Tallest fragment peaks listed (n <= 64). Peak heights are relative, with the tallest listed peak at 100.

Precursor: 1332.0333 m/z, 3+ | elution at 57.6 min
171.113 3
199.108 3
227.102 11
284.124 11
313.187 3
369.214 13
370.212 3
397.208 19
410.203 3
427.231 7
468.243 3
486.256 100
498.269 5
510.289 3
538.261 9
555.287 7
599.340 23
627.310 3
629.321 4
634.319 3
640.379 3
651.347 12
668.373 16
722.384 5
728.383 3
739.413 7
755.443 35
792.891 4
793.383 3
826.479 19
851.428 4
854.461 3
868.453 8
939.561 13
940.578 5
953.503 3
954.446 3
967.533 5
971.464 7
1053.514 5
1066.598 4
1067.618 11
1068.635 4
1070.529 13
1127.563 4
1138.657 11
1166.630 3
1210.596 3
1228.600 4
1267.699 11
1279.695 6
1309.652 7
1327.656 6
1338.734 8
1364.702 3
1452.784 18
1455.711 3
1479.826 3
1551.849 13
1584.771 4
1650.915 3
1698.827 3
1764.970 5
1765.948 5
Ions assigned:
y5 486.256
y7 755.443
y6 599.340
int IPEG 397.208
y8 826.479
y14 1452.784
b7 668.373
y15 1551.849
y9 939.561
b11 1070.529
b7-NH3 651.347
y10 1067.618
int PE 227.102
y11 1138.657
int PEG 284.124
y12 1267.699
b6-NH3 538.261
b9 868.453
y13 1338.734
b6 555.287
b10 971.464
b8 739.413
b14-H2O 1309.652
b5 427.231
y17 1764.970
b8-NH3 722.384
b9-NH3 851.428
b13 1228.600
b16 1584.771
y5-H2O 468.243
b5-NH3 410.203
a7 640.379
int IANA 370.212
y16 1650.915
b2 171.113
int PE-CO 199.108
int AQI 313.187
b13-H2O 1210.596
Best hit: GIANAQIAECVGTVQEMVNTSINVVNAEAQLARIPEGLA
Probability correct: 90%
Modified residues: none | Calculated monoisotopic mass: 3993.0300 Da | Matched intensity: 81% | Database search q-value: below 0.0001 | From protein: MotA/TolQ/ExbB proton channel (Amuc_0548, B2UP16) | Protein positions: 225-263 | Taxon: Akkermansia muciniphila | Precursor neutral mass: 3993.078 Da

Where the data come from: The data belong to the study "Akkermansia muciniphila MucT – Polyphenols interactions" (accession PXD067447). The specimen is from Akkermansia muciniphila ATCC BAA-835. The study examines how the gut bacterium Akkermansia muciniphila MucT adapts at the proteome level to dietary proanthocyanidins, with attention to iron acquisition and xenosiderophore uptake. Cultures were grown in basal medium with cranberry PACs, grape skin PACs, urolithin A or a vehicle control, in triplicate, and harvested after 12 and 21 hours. Recorded for this sample: strain: MucT (ATCC BAA-835); material: cells; medium: basal medium; treatment: vehicle control; time: 12 h. Digestion: trypsin. Acquisition: HCD on Orbitrap Exploris 480.